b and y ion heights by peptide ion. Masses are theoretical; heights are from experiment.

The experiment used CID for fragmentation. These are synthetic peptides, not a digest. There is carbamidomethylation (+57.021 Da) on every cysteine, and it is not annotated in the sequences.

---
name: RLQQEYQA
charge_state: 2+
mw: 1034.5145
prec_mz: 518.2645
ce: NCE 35
productMz: [218.114,270.192,328.180,381.177,398.251,409.711,473.741,510.219,526.310,638.278,655.352,818.416]
abundance: [7,1,1,6,7,39,100,21,6,3,23,25]
label: ["y2","b2","b5^2","y3","b3","b6^2","b7^2","y4","b4","y5","b5","b6"]

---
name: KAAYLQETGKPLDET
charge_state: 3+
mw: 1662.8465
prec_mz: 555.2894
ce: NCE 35
productMz: [249.108,338.195,364.135,402.716,430.722,434.240,453.240,477.219,481.751,495.243,545.798,547.324,574.272,650.867,675.382,702.367,708.380,732.864,759.388,772.901,804.425,860.436,905.473,962.494,989.479]
abundance: [1,3,1,6,7,4,13,3,3,8,8,6,5,11,6,2,24,1,28,100,5,3,2,1,2]
label: ["y2","b6^2","y3","b7^2","y8^2","b4","b8^2","y4","b9^2","y9^2","b10^2","b5","y5","b12^2","b6","y6","b13^2","y13^2","y7","b14^2","b7","y8","b8","b9","y9"]

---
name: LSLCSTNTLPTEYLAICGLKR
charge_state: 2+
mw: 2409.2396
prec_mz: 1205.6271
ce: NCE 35
productMz: [473.319,633.350,710.884,746.434,776.361,817.471,877.408,925.496,930.555,969.012,990.492,1049.027,1093.619,1105.569,1149.085,1188.593,1222.661,1323.709,1420.762,1533.846,1634.893,1748.936,1849.984,1937.016,1937.935]
abundance: [1,10,1,8,1,10,2,1,6,3,4,5,11,6,1,3,3,2,100,17,8,5,3,3,2]
label: ["y4","y5","y12^2","y6","b7","y7","b8","y16^2","y8","y17^2","b9","y18^2","y9","y19^2","y20^2","b11","y10","y11","y12","y13","y14","y15","y16","y17","b17"]

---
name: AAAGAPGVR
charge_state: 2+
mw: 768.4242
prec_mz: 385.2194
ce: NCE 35
productMz: [143.081,214.119,250.153,271.140,314.182,331.209,342.177,349.701,428.262,439.230,499.299,556.320,627.357]
abundance: [17,16,1,9,58,2,71,6,100,1,11,35,53]
label: ["b2","b3","y5^2","b4","y7^2","y3","b5","y8^2","y4","b6","y5","y6","y7"]

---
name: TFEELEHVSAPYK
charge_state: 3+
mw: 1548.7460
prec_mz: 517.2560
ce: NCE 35
productMz: [249.123,401.216,465.738,565.298,586.801,651.322,724.856]
abundance: [8,2,1,2,6,100,8]
label: ["b2","y7^2","y8^2","y5","y10^2","y11^2","y12^2"]

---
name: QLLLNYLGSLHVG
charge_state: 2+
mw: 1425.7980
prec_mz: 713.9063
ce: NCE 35
productMz: [242.150,312.167,341.698,355.234,423.229,425.251,468.318,512.283,536.793,569.304,582.361,593.335,626.856,649.877,676.390,682.388,745.424,845.452,858.508,915.530,959.495,1002.562,1072.579,1115.646,1185.663]
abundance: [10,20,5,26,7,10,8,29,10,100,8,8,30,3,18,65,10,53,14,6,88,4,48,6,37]
label: ["b2","y3","y7^2","b3","y8^2","y4","b4","y5","y10^2","y6","b5","y11^2","b11^2","y12^2","b12^2","y7","b6","y8","b7","b8","y9","b9","y10","b10","y11"]

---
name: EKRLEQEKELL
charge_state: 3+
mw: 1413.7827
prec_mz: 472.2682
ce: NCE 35
productMz: [245.186,328.690,380.216,392.719,414.246,444.737,457.241,502.324,521.288,527.330,585.809,631.366,642.351,643.377,656.373,759.425]
abundance: [12,6,18,12,18,71,100,6,35,6,41,12,76,65,6,6]
label: ["y2","b5^2","y6^2","b6^2","b3","y7^2","b7^2","y4","b8^2","b4","b9^2","y5","b10^2","y10^2","b5","y6"]

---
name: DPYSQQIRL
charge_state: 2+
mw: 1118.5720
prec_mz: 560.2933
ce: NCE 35
productMz: [213.087,288.203,329.206,376.150,401.287,454.253,463.182,494.746,502.780,529.346,591.241,657.404,719.299,744.436,832.384,907.500,988.485]
abundance: [9,64,4,37,32,43,23,95,32,40,10,46,20,100,44,27,4]
label: ["b2","y2","y5^2","b3","y3","y7^2","b4","b8^2","y8^2","y4","b5","y5","b6","y6","b7","y7","b8"]

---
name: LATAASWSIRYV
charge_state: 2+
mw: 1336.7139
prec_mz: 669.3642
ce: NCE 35
productMz: [281.150,286.176,357.213,428.250,437.251,455.743,491.261,515.282,526.780,529.293,550.335,577.304,610.825,612.822,637.367,701.362,788.394,823.446,901.478,910.478,981.515,1052.552,1057.579,1153.600,1220.642]
abundance: [15,2,3,7,23,2,1,6,2,41,17,9,100,7,33,5,5,15,6,20,11,3,45,4,2]
label: ["y2","b3","b4","b5","y3","y7^2","y8^2","b6","y9^2","b10^2","y4","y10^2","b11^2","y11^2","y5","b7","b8","y6","b9","y7","y8","y9","b10","y10","b11"]

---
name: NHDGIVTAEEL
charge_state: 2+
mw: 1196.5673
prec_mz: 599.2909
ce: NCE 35
productMz: [261.145,390.187,404.701,424.158,461.224,469.222,533.744,537.242,542.269,562.272,636.310,661.340,737.358,774.424,808.395,831.446,937.437,1066.480]
abundance: [6,7,3,3,7,16,100,18,8,35,37,11,15,2,21,4,39,13]
label: ["y2","y3","b8^2","b4","y4","b9^2","b10^2","b5","y10^2","y5","b6","y6","b7","y7","b8","y8","b9","b10"]

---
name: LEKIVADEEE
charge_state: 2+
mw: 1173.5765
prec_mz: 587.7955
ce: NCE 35
productMz: [243.134,277.103,327.713,371.229,385.226,406.146,449.748,466.732,484.313,514.269,521.173,531.253,583.381,654.419,691.278,769.445,804.362,898.488,932.457,1027.531,1061.500]
abundance: [25,21,14,43,54,32,7,29,43,75,71,100,7,79,46,79,36,50,50,86,4]
label: ["b2","y2","b6^2","b3","b7^2","y3","b8^2","y8^2","b4","b9^2","y4","y9^2","b5","b6","y6","b7","y7","b8","y8","b9","y9"]

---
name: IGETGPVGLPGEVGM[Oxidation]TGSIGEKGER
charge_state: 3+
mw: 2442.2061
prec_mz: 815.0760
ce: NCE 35
productMz: [300.155,361.183,394.717,401.203,438.233,458.225,466.743,489.278,555.277,618.321,619.296,654.346,668.830,675.342,711.367,733.351,788.426,824.451,866.930,875.458,895.441,932.480,944.975,978.525,993.502,1022.012,1033.527,1042.022,1072.536,1107.568,1135.054,1137.057,1165.568,1180.563,1206.636,1237.584,1336.653]
abundance: [2,2,1,3,2,6,1,5,1,3,5,6,10,6,5,2,14,3,16,2,68,4,7,2,100,59,4,2,32,3,1,1,8,2,1,3,1]
label: ["b3","y3","y7^2","b4","y8^2","b5","y9^2","y4","b6","y5","y12^2","b7","y13^2","y6","b8","y14^2","y7","b9","y17^2","y8","y18^2","y9","y19^2","b11","y20^2","y21^2","y10","b22^2","y22^2","b12","b24^2","y23^2","y24^2","y11","b13","y12","y13"]

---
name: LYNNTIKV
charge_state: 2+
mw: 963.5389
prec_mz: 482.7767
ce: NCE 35
productMz: [246.181,277.155,359.265,391.198,424.237,426.235,460.313,505.241,574.356,606.288,688.399,719.372,847.467,851.462]
abundance: [20,24,5,4,19,8,12,3,9,6,100,29,13,12]
label: ["y2","b2","y3","b3","b7^2","y7^2","y4","b4","y5","b5","y6","b6","b7","y7"]